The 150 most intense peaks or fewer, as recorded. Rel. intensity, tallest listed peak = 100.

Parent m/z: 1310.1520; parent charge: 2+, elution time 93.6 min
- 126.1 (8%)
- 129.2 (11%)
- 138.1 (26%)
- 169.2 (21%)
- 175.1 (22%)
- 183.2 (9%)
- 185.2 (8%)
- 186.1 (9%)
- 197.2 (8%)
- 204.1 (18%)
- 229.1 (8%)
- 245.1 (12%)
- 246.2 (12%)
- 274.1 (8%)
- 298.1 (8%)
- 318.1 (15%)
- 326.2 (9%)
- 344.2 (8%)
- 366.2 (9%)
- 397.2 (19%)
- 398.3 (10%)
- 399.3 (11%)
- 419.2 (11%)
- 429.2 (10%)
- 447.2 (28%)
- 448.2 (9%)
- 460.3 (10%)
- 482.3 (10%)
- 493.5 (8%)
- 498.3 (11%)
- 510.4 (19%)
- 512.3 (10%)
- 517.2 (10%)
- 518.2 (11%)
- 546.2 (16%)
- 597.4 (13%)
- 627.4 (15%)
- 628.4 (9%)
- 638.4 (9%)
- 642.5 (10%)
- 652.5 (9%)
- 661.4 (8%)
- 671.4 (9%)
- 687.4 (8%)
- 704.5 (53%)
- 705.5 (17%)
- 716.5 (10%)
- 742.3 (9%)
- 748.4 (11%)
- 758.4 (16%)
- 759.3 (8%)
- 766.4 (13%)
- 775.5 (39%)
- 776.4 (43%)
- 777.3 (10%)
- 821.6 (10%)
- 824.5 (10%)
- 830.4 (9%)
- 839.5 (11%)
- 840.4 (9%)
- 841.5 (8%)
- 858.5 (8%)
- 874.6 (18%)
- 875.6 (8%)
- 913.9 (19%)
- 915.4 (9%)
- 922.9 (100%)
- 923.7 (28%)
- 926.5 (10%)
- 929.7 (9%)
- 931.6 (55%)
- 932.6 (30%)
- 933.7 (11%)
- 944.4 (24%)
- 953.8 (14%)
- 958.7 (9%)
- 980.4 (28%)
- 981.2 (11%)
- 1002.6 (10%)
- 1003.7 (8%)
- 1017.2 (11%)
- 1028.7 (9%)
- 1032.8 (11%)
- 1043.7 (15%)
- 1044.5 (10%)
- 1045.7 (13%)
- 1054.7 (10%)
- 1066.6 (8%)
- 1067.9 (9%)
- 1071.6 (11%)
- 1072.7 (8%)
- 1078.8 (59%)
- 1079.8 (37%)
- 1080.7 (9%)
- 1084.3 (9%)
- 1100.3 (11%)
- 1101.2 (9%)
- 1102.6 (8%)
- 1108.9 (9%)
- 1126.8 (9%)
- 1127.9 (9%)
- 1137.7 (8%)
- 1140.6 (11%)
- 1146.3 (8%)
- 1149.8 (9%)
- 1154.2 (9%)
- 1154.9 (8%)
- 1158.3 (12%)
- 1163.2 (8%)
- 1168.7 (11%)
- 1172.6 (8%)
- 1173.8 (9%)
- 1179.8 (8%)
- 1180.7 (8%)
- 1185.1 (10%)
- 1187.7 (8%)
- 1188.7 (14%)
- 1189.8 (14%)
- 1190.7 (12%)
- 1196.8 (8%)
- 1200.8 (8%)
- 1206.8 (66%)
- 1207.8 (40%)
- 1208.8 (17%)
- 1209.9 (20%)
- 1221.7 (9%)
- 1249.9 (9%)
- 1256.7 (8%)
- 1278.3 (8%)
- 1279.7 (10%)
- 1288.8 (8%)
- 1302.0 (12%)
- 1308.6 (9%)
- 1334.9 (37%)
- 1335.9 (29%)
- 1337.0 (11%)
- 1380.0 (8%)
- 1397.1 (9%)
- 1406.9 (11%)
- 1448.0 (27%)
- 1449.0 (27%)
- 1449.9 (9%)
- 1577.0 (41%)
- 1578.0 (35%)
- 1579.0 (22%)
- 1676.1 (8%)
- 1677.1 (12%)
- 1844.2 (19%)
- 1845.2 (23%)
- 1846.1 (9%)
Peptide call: SDDEVDDPAVELKQFGVAPFTIAR
Estimated probability: 99%
Theoretical neutral mass: 2618.2864 Da | Error: +1.2 ppm | Explained intensity: 50% | Bonds covered: 17 of 23 | Neutral mass: 2618.289 Da | Order not shown by the fragments: S1-D3, P8-A9, P19-F20, T21-I22, A23-R24
Ions assigned: 246.2 [y2], 460.3 [y4], 704.5 [y6], 775.5 [y7], 874.6 [y8], 931.6 [y9], 1078.8 [y10], 1206.8 [y11], 1334.9 [y12], 1448.0 [y13], 1577.0 [y14], 1676.1 [y15], 1844.2 [y17], 922.9 [y17^2+], 318.1 [b3], 447.2 [b4], 546.2 [b5], 661.4 [b6], 776.4 [b7], 944.4 [b9], 1043.7 [b10], 1172.6 [b11], 1187.7 [b22^2+], 687.4 [y6-17], 1188.7 [y11-18], 1189.8 [y11-17], 185.2 [b2-18], 429.2 [b4-18], 758.4 [b7-18], 926.5 [b9-18], 419.2 [a4], 748.4 [a7], 175.1 [a2 or y1], 448.2 [b4 M+1], 705.5 [y6 M+1], 759.3 [b7-18 M+1], 777.3 [b7 M+1], 875.6 [y8 M+1], 932.6 [y9 M+1], 1044.5 [b10 M+1], 1079.8 [y10 M+1], 1190.7 [y11-17 M+1], 1207.8 [y11 M+1], 1335.9 [y12 M+1], 1449.0 [y13 M+1], 1578.0 [y14 M+1], 1845.2 [y17 M+1]

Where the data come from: The proteins were cleaved with trypsin. Spectrometer: Orbitrap Eclipse. Fragments were measured at unit resolution, so match them within 0.5 m/z.